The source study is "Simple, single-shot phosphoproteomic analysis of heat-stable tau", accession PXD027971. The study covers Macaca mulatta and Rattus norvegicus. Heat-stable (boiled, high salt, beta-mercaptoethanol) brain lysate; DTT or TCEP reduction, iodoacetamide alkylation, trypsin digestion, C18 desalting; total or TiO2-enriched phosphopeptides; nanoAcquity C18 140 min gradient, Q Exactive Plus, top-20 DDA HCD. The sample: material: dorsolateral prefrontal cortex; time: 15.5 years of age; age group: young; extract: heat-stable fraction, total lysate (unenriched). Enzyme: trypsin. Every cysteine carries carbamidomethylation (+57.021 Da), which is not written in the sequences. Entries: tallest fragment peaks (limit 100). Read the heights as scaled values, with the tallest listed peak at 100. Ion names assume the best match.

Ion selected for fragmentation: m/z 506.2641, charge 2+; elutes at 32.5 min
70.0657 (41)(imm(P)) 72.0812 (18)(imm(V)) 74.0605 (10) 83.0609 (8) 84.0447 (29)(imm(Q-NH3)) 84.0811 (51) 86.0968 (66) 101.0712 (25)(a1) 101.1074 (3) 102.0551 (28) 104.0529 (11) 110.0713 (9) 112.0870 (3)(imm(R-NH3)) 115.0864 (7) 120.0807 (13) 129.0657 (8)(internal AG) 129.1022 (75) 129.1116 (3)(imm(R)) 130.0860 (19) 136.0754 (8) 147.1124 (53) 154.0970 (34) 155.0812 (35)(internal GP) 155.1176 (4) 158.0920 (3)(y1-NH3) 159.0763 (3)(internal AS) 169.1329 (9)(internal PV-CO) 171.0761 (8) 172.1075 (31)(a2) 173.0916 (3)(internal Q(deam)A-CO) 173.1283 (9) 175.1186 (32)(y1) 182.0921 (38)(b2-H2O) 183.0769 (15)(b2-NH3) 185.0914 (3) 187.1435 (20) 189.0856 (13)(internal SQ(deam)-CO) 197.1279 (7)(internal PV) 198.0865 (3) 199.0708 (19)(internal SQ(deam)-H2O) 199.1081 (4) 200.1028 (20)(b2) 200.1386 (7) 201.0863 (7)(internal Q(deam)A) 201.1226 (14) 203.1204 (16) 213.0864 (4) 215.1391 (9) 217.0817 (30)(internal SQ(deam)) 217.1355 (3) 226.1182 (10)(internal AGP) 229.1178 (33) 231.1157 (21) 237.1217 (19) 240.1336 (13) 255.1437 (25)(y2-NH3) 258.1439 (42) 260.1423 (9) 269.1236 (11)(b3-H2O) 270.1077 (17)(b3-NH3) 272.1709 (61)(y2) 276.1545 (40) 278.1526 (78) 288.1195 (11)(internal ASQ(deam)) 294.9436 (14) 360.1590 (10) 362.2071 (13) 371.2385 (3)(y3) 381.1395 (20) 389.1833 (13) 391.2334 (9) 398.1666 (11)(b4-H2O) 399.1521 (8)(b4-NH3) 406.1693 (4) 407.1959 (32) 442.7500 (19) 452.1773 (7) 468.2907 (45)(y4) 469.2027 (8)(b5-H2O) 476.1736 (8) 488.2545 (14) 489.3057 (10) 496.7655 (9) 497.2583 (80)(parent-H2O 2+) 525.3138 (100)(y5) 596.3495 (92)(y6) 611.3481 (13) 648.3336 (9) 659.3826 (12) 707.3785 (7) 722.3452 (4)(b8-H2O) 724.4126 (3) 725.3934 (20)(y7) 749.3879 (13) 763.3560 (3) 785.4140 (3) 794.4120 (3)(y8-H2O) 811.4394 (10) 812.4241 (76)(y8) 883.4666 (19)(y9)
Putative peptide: QASQ(deam)AGPVPR
Estimated confidence: high
Modified residues: deamidation on Q4
Monoisotopic mass: 1010.5145 Da
Precursor mass error: -0.9 ppm
Explained intensity: 50%
Bonds covered: 9 of 9
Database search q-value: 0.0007
Taxon: Macaca mulatta